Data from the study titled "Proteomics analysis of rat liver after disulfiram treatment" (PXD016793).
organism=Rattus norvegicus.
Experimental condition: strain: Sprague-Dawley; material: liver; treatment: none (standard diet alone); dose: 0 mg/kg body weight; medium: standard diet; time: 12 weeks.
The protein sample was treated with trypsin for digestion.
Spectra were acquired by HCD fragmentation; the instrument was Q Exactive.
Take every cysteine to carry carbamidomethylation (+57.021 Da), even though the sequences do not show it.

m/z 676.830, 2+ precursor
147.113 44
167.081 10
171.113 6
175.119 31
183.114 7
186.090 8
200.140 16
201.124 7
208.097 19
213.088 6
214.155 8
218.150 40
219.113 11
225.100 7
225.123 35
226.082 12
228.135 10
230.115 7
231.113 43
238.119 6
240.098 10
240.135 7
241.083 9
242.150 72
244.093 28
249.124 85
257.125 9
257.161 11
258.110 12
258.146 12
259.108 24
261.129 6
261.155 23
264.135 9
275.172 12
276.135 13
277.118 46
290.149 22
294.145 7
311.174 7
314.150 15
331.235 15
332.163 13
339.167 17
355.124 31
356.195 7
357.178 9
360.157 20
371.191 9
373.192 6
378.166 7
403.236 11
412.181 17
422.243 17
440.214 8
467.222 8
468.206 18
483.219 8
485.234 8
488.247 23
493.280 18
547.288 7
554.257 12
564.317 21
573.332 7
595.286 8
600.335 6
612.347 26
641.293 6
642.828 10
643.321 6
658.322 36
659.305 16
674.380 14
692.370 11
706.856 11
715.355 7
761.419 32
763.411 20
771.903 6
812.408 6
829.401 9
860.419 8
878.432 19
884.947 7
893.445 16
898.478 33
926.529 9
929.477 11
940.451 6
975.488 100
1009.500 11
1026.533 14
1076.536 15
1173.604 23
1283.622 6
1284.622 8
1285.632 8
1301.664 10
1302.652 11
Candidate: EFTPS[+27.9949]AQAAFQK
Assignment confidence: 0.90
PTMs: formylation on S5
Chemical formula: C61H89N15O20
Monoisotopic mass: 1351.6408 Da
Explained intensity: 36%
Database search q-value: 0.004
Precursor neutral mass: 1351.645 Da
Order taken from the database: E1-F2
Identified fragments:
y9: 975.488
a2: 249.124
b2: 277.118
y1: 147.113
b2-H2O: 259.108
y9²⁺: 488.247
int AAF: 290.149
y5: 564.317
b3-H2O: 360.157
y7: 763.411
y8: 878.432
y4: 493.280
int PS[+27.9949]AQ: 412.181
y3: 422.243
y10: 1076.536
int PS[+27.9949]AQAA: 554.257
y2: 275.172
y2-NH3: 258.146
y2-H2O: 257.161
y6: 692.370
int PS[+27.9949]AQA: 483.219
y8-H2O: 860.419
y5-NH3: 547.288
b3: 378.166